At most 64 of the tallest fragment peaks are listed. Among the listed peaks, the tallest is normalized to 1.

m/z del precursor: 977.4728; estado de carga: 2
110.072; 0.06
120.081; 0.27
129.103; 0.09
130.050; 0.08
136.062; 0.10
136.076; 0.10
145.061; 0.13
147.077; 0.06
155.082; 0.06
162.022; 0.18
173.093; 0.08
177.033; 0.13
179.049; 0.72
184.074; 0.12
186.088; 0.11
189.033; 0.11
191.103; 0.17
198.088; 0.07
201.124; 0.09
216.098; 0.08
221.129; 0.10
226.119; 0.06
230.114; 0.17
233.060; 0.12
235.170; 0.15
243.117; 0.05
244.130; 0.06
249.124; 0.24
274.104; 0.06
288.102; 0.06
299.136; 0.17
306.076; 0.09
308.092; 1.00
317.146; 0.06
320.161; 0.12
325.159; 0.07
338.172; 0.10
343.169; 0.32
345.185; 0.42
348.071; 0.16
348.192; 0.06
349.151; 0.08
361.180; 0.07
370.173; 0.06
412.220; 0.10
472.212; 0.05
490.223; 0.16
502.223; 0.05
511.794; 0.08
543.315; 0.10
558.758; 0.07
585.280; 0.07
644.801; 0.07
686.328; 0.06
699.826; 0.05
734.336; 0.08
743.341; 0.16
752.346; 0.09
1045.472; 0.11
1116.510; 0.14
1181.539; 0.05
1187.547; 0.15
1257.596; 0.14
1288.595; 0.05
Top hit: GQYVHTGSSGAAATQSLFTA [99%]
Elemental formula: C84H128N24O30
Precursor mass error: +4.2 ppm
Explained intensity: 30%
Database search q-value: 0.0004
Protein match: Fructose-bisphosphate aldolase B (Aldob, Q91Y97)
Residues: 341-360
Organism: Mus musculus
Measured neutral mass: 1952.931 Da
Peak labels: 120.081: imm F | 299.136: int. TQS-H2O | 191.103: y2 | 1187.547: b13 | 1116.510: b12 | 320.161: y3-H2O | 186.088: b2 | 1045.472: b11 | 338.172: y3 | 136.076: imm Y | 752.346: b16 2+ | 349.151: b3 | 216.098: int. SGA | 173.093: y2-H2O | 585.280: b5 | 198.088: int. SGA-H2O | 644.801: b14 2+ | 558.758: b12 2+ | 226.119: int. AAT-H2O | 317.146: int. TQS | 110.072: imm H | 348.192: int. SLF | 244.130: int. AAT | 686.328: b6 | 1288.595: b14 | 699.826: b15-H2O 2+

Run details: The sample material stems from Mus musculus. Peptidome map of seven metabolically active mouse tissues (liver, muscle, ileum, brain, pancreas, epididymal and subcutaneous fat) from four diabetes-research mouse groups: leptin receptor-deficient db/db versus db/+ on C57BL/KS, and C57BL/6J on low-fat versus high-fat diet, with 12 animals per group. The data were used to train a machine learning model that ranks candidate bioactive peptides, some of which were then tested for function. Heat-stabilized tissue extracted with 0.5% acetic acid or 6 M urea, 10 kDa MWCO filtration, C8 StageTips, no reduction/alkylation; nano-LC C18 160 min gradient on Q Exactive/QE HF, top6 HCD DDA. The analysis was done without digesting the sample with a protease. The peptide ions were fragmented by HCD.